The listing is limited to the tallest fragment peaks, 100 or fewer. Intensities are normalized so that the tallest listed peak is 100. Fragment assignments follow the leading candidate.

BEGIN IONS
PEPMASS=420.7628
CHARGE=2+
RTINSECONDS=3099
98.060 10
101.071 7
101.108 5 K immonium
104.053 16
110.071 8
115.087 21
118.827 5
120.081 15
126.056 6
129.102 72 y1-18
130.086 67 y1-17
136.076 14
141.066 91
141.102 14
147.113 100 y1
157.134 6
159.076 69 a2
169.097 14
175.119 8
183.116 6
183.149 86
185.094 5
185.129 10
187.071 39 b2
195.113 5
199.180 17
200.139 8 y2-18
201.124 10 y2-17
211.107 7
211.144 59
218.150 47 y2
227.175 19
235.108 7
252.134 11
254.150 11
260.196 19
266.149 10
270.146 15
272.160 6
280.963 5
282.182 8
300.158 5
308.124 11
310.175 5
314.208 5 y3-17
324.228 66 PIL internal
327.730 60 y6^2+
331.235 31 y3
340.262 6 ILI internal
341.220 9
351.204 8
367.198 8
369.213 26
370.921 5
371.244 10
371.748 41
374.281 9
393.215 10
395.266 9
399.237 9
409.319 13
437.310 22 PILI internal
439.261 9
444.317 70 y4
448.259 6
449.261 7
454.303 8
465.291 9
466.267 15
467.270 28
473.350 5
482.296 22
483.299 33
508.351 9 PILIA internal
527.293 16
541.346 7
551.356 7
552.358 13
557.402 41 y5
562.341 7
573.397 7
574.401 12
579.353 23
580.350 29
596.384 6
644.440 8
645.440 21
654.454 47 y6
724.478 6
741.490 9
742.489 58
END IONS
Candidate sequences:
  ADPILIAK | 99%
Elemental formula: C39H69N9O11
Theoretical neutral mass: 839.5117 Da
Mass error: -0.7 ppm
Order not shown by the fragments: A1-D2

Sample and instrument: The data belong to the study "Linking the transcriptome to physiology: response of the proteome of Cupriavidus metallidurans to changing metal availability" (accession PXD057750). Source organism: Cupriavidus metallidurans CH34. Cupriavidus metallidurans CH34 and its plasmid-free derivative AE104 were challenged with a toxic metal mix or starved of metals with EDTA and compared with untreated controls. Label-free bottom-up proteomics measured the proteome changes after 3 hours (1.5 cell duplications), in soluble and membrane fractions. Sample details: medium: Tris-buffered mineral salt medium with sodium gluconate. Protein cleavage by trypsin. Setup: Orbitrap Exploris 480, HCD.